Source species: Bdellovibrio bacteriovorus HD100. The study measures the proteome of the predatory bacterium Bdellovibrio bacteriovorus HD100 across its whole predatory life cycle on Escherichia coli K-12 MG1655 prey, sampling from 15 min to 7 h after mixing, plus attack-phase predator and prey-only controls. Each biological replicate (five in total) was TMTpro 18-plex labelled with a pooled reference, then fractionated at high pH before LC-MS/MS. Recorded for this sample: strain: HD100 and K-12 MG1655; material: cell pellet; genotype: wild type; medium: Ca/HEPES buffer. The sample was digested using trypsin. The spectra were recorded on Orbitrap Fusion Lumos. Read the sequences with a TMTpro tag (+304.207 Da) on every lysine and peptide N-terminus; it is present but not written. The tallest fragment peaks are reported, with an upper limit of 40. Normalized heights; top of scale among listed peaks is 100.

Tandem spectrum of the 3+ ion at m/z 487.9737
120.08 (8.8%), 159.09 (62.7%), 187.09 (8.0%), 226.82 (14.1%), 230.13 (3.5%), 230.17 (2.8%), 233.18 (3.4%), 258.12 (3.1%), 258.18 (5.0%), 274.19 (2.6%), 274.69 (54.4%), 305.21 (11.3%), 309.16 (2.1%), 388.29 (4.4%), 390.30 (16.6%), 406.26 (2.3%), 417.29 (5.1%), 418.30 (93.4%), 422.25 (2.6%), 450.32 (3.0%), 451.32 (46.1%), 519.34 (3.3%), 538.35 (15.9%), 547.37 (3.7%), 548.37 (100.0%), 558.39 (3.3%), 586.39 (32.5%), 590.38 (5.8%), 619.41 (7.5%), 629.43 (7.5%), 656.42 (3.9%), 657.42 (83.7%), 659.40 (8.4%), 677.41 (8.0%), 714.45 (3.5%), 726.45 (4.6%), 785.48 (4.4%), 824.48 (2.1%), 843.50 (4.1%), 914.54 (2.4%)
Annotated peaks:
y1 +K	451.32
y2 +P	548.37
y2 2+	274.69
y3 +A	619.41
b1 +I	418.30
b3 +PA	586.39
b4 +A	657.42
b5 +W	843.50
b6 +A	914.54
a1	390.30
a3	558.39
a4	629.43
internal AW-CO	230.13
internal AW	258.12
imm(W)	159.09
whole tag	305.21
Top candidate: IPAAWAPK
Match probability: 0.99
PTMs: only the fixed ones
Elemental formula: C58[13C]14H114N12[15N]4O15
Explained intensity: 81%
Bond coverage: 6 of 7
Protein's organism: Bdellovibrio bacteriovorus
Precursor neutral mass: 1460.899 Da
Residues whose order the peaks leave open: P2-A3